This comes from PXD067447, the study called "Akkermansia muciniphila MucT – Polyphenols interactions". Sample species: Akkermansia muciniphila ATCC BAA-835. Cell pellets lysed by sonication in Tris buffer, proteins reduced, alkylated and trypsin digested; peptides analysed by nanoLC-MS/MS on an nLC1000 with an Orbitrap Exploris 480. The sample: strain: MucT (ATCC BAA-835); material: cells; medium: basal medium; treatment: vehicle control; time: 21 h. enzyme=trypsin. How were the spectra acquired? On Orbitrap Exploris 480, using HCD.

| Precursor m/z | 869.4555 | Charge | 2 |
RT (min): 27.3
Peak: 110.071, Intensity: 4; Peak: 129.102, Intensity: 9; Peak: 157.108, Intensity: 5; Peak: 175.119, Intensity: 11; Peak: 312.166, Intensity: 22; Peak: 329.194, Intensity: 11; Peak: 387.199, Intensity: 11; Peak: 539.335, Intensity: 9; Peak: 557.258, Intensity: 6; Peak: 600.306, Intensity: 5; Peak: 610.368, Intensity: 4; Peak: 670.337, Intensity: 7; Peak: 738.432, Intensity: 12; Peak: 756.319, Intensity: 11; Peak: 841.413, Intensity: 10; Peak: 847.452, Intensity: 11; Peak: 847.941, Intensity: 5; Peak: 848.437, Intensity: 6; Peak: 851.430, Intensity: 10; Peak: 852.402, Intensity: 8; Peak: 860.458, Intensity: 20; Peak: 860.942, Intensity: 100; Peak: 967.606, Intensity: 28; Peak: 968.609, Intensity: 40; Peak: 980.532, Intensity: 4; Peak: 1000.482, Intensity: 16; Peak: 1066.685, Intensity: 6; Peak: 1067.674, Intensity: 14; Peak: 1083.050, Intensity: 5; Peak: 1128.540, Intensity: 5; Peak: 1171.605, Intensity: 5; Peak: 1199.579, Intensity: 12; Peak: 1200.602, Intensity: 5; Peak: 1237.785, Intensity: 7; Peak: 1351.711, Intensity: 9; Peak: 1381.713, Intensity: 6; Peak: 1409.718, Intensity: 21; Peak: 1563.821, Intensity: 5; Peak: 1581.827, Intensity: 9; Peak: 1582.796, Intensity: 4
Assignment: RTEQGWLEQAPLPGR
Probability correct: 99%
Alternatives: -
PTMs: none
Monoisotopic mass: 1736.8958 Da
Intensity explained: 56%
Backbone bonds with an ion: 7 of 14
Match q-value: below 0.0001
Organism: Akkermansia muciniphila
Explained peaks: y1-H2O (157.108), y1 (175.119), y3-NH3 (312.166), y3 (329.194), b3 (387.199), y5 (539.335), b10++ (600.306), y6 (610.368), y7 (738.432), prec-H2O++ (860.458), prec-NH3++ (860.942), b8 (1000.482), b9 (1128.540), b10 (1199.579), y12 (1351.711), b12 (1409.718), y14 (1581.827)